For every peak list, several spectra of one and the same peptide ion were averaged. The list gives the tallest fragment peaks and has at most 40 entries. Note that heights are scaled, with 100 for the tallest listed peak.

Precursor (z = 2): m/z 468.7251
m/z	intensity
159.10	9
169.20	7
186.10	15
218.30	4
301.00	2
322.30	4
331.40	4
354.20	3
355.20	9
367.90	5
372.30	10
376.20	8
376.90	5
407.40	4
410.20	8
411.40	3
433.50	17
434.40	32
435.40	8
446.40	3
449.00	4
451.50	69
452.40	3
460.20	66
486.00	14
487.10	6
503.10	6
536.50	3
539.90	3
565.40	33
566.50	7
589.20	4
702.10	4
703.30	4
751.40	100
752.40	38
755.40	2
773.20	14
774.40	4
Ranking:
- ANWMCLAK 99%
Matched intensity: 67%; From protein: Lysozyme C (LYZ, P61626); Taxon: Homo sapiens
Explained peaks: 218.30 is y2+, 331.40 is y3+, 434.40 is y4+, 565.40 is y5+, 751.40 is y6+, 433.50 is y7++, 186.10 is b2+, 372.30 is b3+, 169.20 is b2-NH3+, 354.20 is b3-H2O+, 355.20 is b3-NH3+, 589.20 is b5-NH3+, 460.20 is precursor-H2O++, 159.10 is W immonium, 435.40 is y4+ isotope, 566.50 is y5+ isotope, 752.40 is y6+ isotope

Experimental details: The sample originates from Homo sapiens. Fragmentation mode: CID. The fragment scans are low resolution (about ±0.5 m/z).